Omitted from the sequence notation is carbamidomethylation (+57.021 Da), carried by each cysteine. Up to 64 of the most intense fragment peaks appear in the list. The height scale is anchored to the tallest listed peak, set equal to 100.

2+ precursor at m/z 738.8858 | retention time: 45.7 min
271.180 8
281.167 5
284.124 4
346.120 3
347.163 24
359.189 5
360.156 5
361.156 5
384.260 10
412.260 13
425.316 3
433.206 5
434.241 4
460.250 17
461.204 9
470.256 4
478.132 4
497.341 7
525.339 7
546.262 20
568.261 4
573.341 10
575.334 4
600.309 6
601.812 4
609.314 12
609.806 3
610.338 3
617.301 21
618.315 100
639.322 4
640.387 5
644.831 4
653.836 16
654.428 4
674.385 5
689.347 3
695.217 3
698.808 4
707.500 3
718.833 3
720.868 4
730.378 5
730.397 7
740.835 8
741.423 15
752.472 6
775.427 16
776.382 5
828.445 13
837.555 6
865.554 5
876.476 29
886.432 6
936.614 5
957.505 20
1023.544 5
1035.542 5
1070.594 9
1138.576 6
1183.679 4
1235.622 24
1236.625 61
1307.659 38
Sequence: GLAPDFTTTLLN(+0.98)GR
Confidence: 95%
Could also be: none
Molecular formula: C65H105N17O22
Calculated monoisotopic mass: 1475.7620 Da
Explained intensity: 44%
Bond coverage: 10 of 13
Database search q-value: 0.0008
Source protein: TonB-dependent receptor (CCNA_01830, A0A0H3CAE7)
Residues the ladder does not order: G1-L2, N12-R14
Fragment matches: 284.124 int. APD | 347.163 y3 | 360.156 int. PDF | 460.250 y4 | 461.204 int. PDFT | 573.341 y5 | 609.314 y11-H2O++ | 609.806 y11-NH3++ | 618.315 y11++ | 644.831 y12-H2O++ | 653.836 y12++ | 674.385 y6 | 730.378 precursor-NH3++ | 775.427 y7 | 876.476 y8 | 886.432 b9-H2O | 1023.544 y9 | 1138.576 y10 | 1235.622 y11

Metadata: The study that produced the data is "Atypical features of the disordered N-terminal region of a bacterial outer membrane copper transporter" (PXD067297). Taxon: Caulobacter vibrioides NA1000. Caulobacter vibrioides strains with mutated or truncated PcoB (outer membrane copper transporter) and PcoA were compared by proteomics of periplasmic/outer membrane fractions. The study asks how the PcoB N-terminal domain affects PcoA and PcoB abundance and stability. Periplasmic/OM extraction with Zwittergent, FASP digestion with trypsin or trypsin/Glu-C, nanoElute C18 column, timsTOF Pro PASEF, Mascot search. The protease here was trypsin. What were the spectra measured on? timsTOF Pro.